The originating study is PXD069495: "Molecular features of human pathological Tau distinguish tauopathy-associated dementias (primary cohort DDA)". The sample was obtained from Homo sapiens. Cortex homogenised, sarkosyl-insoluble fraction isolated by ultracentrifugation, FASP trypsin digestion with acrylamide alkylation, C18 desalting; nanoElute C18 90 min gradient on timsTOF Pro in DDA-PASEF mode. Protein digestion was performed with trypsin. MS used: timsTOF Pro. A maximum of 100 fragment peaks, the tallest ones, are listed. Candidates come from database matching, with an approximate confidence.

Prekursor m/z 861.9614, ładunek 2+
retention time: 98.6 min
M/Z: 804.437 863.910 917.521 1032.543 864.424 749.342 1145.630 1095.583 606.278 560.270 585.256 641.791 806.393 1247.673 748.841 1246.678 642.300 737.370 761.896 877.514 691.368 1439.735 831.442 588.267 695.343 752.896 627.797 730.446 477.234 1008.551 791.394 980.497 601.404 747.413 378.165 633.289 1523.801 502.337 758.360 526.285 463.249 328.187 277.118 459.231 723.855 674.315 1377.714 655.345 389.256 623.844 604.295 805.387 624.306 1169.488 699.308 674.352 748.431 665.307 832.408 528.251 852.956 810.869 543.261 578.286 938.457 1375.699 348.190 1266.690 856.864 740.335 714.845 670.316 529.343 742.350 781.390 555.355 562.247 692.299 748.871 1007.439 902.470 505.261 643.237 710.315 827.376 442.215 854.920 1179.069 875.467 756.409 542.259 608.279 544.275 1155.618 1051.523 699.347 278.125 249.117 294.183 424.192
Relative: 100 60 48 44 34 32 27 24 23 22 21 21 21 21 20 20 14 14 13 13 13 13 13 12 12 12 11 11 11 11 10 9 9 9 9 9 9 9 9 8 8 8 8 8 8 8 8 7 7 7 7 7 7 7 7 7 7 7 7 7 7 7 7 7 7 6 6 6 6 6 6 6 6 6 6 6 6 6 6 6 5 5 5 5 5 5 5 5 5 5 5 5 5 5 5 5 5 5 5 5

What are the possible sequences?
- TVFETLDIGW(diox)QLLR | 0.90

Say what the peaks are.
* 529.343 = y4
* 747.413 = y5
* 804.437 = y6
* 917.521 = y7
* 1032.543 = y8
* 1145.630 = y9
* 1246.678 = y10
* 623.844 = y10(2+)
* 1375.699 = y11
* 761.896 = y12(2+)
* 348.190 = b3
* 477.234 = b4
* 578.286 = b5
* 691.368 = b6
* 806.393 = b7
* 752.896 = y12-H2O(2+)
* 459.231 = b4-H2O
* 560.270 = b5-H2O
* 852.956 = precursor-H2O(2+)
* 378.165 = int. FET
* 1247.673 = y10 M+1

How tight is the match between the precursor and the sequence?
By calculation the m/z is 861.9567, which means an error of +5.5 ppm.